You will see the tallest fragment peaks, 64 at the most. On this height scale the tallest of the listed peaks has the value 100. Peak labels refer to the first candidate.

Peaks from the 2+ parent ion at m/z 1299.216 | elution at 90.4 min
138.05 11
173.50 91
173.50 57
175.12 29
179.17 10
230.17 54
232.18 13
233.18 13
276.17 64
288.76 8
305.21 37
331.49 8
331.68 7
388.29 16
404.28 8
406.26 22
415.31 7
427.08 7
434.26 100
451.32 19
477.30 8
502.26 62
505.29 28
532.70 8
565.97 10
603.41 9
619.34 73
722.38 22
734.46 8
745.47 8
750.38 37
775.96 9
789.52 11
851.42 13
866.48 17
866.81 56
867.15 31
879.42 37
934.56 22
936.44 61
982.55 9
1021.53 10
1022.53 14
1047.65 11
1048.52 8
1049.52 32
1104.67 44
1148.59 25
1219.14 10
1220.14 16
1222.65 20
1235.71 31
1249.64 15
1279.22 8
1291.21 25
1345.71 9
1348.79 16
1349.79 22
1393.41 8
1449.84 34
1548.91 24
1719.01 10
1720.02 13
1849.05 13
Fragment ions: 434.26 -> b1, 619.34 -> b3, 276.17 -> y2, 502.26 -> y4, 936.44 -> b6, 1104.67 -> y7, 750.38 -> b4, 879.42 -> b5, 305.21 -> cleaved tag, 1449.84 -> y10, 1049.52 -> b7, 1235.71 -> y8, 175.12 -> y1, 505.29 -> b2, 1148.59 -> b8, 1548.91 -> y11, 406.26 -> a1, 722.38 -> a4, 1349.79 -> y9 isotope, 934.56 -> y5, 1348.79 -> y9, 1249.64 -> b9, 851.42 -> a5, 1720.02 -> y13 isotope, 1047.65 -> y6, 1719.01 -> y13, 1021.53 -> a7, 603.41 -> internal GLK(tmtpro), 477.30 -> a2, 734.46 -> internal MGLK(tmtpro)
Peptide call: (tmtpro)-EANMEGIVTIMGLK(tmtpro)PETR
Probability: 99%
Modified residues: a TMTpro tag on the N-terminus and a TMTpro tag on K14 | Calculated monoisotopic mass: 2596.4214 Da | Share of listed intensity explained: 60% | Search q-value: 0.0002 | Protein match: Neural cell adhesion molecule 1 (Ncam1, P13596) | Species: Rattus norvegicus

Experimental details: Biological source: Rattus norvegicus. Sample conditions: material: whole brain. The protease used was trypsin. The spectra come from Orbitrap Fusion, and fragmentation was by HCD.